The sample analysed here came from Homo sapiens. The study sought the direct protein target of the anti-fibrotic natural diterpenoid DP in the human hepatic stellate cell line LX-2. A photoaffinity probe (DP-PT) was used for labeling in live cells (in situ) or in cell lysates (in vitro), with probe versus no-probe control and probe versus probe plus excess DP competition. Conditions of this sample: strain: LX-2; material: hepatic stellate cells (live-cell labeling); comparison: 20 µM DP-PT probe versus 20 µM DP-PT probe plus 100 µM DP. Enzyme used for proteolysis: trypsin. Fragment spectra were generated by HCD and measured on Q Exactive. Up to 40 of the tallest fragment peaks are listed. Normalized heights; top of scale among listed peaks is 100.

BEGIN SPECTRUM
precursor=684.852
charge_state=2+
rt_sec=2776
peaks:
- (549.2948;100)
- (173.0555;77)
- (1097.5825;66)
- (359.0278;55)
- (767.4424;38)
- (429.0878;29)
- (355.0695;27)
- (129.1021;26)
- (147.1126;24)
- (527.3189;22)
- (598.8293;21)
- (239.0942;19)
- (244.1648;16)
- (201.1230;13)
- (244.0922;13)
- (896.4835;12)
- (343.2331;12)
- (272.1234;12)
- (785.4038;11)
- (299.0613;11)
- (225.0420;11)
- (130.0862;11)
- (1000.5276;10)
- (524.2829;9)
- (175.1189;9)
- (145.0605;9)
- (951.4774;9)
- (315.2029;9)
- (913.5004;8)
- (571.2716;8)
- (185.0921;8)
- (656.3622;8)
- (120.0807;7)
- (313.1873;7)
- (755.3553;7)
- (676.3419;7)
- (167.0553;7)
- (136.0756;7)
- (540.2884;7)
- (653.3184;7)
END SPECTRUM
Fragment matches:
- 129.1021: y1-H2O
- 130.0862: y1-NH3
- 145.0605: a1
- 147.1126: y1
- 173.0555: b1
- 185.0921: int(PS)
- 272.1234: b2
- 313.1873: int(PSK)
- 343.2331: y3
- 527.3189: y5
- 540.2884: y10-H2O++
- 549.2948: y10++
- 571.2716: int(PSKEE)
- 598.8293: y11++
- 656.3622: y6
- 676.3419: precursor-NH3++
- 785.4038: y7
- 913.5004: y8
- 1000.5276: y9
- 1097.5825: y10
Ranking:
- (+43.01)-EVPSKEEPSPVK, 90%
Elemental formula: C59H97N15O22 | Bonds covered: 9 of 11 | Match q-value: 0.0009 | Measured neutral mass: 1367.689 Da | Residues whose order the peaks leave open: P8-S9, P10-V11